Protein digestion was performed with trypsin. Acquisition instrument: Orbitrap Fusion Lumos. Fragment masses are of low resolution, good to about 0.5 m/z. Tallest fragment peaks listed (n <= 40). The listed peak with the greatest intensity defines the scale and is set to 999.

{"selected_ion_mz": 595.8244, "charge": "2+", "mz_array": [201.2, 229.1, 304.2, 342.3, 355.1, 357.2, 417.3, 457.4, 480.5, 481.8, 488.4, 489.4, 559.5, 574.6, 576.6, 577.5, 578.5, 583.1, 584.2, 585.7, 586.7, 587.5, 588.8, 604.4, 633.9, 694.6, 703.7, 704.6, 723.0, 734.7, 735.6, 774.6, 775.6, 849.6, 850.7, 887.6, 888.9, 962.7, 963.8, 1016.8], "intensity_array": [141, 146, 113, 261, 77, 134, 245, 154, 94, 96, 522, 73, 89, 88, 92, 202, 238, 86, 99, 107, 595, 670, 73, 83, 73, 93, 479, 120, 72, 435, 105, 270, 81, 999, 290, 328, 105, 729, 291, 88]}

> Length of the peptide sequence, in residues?
10 residues in total.

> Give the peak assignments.
* 304.2 = y2 +ER
* 417.3 = y3 +L
* 488.4 = y4 +A
* 587.5 = y5 +V
* 734.7 = y6 +F
* 849.6 = y7 +D
* 962.7 = y8 +L
* 481.8 = y8²⁺
* 229.1 = b2 +DL
* 342.3 = b3 +L
* 457.4 = b4 +D
* 604.4 = b5 +F
* 703.7 = b6 +V
* 774.6 = b7 +A
* 887.6 = b8 +L
* 1016.8 = b9 +E
* 201.2 = a2
* 586.7 = parent-H2O²⁺
* 489.4 = y4 isotope
* 704.6 = b6 isotope
* 735.6 = y6 isotope
* 775.6 = b7 isotope
* 850.7 = y7 isotope
* 963.8 = y8 isotope

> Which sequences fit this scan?
DLLDFVALER
Match probability: 99%

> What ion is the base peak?
The peak at m/z 849.6 belongs to y7, i.e. the last 7 residues (DFVALER), charge 1+.

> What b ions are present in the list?
b2, b3, b4, b5, b6, b7, b8 and b9.